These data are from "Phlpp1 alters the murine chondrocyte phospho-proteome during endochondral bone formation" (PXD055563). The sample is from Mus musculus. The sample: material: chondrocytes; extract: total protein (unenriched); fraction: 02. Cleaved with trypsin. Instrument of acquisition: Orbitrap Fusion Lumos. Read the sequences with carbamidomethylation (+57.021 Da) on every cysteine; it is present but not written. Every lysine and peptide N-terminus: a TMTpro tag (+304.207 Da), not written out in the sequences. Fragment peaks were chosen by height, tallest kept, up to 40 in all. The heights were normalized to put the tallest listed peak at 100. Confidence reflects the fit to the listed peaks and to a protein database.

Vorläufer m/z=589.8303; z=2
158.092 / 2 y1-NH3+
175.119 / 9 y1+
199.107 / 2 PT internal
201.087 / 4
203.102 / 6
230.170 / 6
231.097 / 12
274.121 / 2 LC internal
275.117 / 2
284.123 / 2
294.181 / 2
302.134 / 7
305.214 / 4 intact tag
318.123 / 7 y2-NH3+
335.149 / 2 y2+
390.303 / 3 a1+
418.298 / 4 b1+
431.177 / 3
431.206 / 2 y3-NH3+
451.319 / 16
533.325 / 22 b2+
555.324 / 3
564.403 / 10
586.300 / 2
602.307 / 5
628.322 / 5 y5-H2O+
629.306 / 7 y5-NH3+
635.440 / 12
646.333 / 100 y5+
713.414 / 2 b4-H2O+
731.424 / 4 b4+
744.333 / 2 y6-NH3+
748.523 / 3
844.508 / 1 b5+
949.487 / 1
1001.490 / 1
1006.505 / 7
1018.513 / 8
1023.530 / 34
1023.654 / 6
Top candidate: IDPTLCR (very strong)
Modifications: only the fixed ones
Elemental formula: C44[13C]7H88N12[15N]2O15S
Cleavages seen: 5 of 6
Neutral mass: 1177.646 Da